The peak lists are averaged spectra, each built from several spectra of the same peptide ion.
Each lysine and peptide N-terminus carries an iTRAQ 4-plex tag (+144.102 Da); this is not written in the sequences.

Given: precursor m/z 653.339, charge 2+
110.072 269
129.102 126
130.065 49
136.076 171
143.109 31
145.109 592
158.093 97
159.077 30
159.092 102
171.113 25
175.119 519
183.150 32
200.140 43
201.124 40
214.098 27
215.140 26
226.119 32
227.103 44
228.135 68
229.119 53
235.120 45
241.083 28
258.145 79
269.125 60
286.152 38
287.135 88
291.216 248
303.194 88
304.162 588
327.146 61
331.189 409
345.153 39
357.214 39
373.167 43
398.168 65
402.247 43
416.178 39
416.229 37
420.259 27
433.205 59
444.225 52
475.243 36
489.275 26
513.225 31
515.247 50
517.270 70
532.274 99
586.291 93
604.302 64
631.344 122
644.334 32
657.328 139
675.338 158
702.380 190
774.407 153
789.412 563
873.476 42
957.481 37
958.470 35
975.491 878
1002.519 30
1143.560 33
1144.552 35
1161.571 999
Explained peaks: [(145.11, "whole tag"), (158.09, "y1-NH3"), (159.08, "int(SA)"), (159.09, "immonium W"), (171.11, "int(AV)"), (175.12, "y1"), (201.12, "int(VE-CO)"), (229.12, "int(VE)"), (258.15, "int(SAV)"), (286.15, "y2-H2O"), (287.14, "y2-NH3"), (303.19, "a1"), (304.16, "y2"), (327.15, "int(WSA-H2O)"), (331.19, "b1"), (345.15, "int(WSA)"), (357.21, "int(SAVV)"), (416.18, "y3-NH3"), (433.21, "y3"), (444.23, "int(WSAV)"), (489.28, "a2"), (515.25, "y4-NH3"), (517.27, "b2"), (532.27, "y4"), (586.29, "b3-H2O"), (604.30, "b3"), (631.34, "y5"), (644.33, "precursor-H2O^2"), (657.33, "b4-H2O"), (675.34, "b4"), (702.38, "y6"), (774.41, "b5"), (789.41, "y7"), (873.48, "b6"), (957.48, "y8-H2O"), (958.47, "y8-NH3"), (975.49, "y8"), (1002.52, "b7")]
Potential peptides: {"WWSAVVEER": "99%"}
PTMs: only the fixed ones
Formula: C58[13C]3H88N15[15N]O16
Theoretical neutral mass: 1304.6635 Da
Matched intensity: 69%

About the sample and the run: This one is from Plasmodium falciparum. The fragmentation method was HCD.